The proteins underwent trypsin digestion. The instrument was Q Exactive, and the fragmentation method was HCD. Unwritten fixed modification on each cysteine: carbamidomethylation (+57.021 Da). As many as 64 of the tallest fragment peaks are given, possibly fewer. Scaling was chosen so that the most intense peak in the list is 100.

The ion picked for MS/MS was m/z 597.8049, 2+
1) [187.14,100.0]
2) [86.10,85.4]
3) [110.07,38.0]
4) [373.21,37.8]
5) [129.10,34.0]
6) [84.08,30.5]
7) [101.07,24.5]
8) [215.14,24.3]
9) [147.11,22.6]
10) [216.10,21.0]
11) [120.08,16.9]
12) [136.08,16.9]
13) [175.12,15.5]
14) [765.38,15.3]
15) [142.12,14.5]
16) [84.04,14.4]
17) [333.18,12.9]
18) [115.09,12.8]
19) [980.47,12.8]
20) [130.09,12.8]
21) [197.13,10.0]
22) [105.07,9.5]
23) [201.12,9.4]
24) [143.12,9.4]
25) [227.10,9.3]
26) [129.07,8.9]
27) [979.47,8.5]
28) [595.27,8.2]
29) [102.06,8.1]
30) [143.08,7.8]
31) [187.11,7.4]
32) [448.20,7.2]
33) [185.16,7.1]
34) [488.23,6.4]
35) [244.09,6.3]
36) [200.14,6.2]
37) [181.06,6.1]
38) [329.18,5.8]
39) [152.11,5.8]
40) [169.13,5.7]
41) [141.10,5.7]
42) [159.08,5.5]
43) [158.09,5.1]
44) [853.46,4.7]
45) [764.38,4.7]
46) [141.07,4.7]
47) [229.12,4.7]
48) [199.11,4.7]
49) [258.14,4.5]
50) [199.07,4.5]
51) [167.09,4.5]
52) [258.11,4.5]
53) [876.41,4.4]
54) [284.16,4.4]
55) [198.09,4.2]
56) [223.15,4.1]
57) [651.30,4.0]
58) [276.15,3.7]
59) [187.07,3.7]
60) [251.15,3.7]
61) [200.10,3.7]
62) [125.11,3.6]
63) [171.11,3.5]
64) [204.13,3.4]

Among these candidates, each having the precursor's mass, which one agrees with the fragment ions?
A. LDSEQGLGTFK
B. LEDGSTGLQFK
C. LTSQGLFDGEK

Answer: C
A count of matched b and y ions gives 2 for A, 1 for B and 8 for C.

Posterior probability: 99%
Marked peaks: 187.14: a2 | 86.10: L/I immonium | 129.10: y1-H2O | 84.08: K-NH3 immonium | 101.07: Q immonium | 215.14: b2 | 147.11: y1 | 216.10: internal SQ | 120.08: F immonium | 765.38: y7 | 84.04: E-H2O immonium | 333.18: y3 | 980.47: y9 | 130.09: y1-NH3 | 197.13: b2-H2O | 143.12: internal GL-CO | 595.27: y5 | 102.06: E immonium | 448.20: y4 | 159.08: internal GE-CO | 258.14: y2-H2O | 876.41: y8-NH3 | 284.16: b3-H2O | 198.09: internal SQ-H2O | 276.15: y2 | 187.07: internal GE | 171.11: internal GL